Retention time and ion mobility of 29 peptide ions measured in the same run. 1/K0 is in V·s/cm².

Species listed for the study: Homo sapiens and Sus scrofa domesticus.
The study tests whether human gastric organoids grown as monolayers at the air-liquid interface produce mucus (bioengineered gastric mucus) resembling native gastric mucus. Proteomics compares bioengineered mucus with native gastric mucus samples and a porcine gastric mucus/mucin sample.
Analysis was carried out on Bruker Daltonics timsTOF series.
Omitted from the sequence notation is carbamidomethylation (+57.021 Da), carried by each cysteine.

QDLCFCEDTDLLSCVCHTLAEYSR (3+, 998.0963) RT 71.3 min; 1/K0 = 0.991
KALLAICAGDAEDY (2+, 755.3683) RT 38.4 min; 1/K0 = 0.972
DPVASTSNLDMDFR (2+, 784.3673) RT 36.1 min; 1/K0 = 0.979
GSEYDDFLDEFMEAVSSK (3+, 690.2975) RT 74.1 min; 1/K0 = 0.875
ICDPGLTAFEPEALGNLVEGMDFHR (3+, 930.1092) RT 71.7 min; 1/K0 = 1.077
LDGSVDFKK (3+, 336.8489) RT 15.3 min; 1/K0 = 0.670
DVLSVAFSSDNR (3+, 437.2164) RT 36.1 min; 1/K0 = 0.745
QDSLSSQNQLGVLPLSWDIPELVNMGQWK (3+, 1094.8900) RT 80.1 min; 1/K0 = 1.027
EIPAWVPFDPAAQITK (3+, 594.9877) RT 57.3 min; 1/K0 = 0.785
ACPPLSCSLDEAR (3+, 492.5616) RT 26.2 min; 1/K0 = 0.773
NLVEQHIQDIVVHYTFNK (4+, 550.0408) RT 58.7 min; 1/K0 = 0.844
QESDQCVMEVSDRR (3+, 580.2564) RT 18.4 min; 1/K0 = 0.813
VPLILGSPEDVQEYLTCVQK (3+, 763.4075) RT 61.2 min; 1/K0 = 0.948
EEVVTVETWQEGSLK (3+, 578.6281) RT 37.9 min; 1/K0 = 0.854
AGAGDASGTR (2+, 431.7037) RT 1.8 min; 1/K0 = 0.755
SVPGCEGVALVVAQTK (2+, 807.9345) RT 37.4 min; 1/K0 = 1.002
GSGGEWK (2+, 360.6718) RT 3.1 min; 1/K0 = 0.687
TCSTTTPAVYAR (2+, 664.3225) RT 16.3 min; 1/K0 = 0.896
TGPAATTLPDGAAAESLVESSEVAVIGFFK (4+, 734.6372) RT 82.1 min; 1/K0 = 0.937
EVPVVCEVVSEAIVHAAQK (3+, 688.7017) RT 60.0 min; 1/K0 = 0.908
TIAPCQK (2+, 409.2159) RT 4.8 min; 1/K0 = 0.746
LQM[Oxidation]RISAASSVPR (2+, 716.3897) RT 23.8 min; 1/K0 = 0.971
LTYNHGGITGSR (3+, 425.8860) RT 14.8 min; 1/K0 = 0.717
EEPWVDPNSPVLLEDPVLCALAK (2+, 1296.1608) RT 70.1 min; 1/K0 = 1.247
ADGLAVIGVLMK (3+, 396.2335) RT 54.7 min; 1/K0 = 0.723
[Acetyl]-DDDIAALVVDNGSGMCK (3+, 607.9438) RT 48.3 min; 1/K0 = 0.829
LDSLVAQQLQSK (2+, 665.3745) RT 28.6 min; 1/K0 = 0.914
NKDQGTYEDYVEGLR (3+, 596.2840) RT 32.4 min; 1/K0 = 0.833
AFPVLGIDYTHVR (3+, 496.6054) RT 45.1 min; 1/K0 = 0.799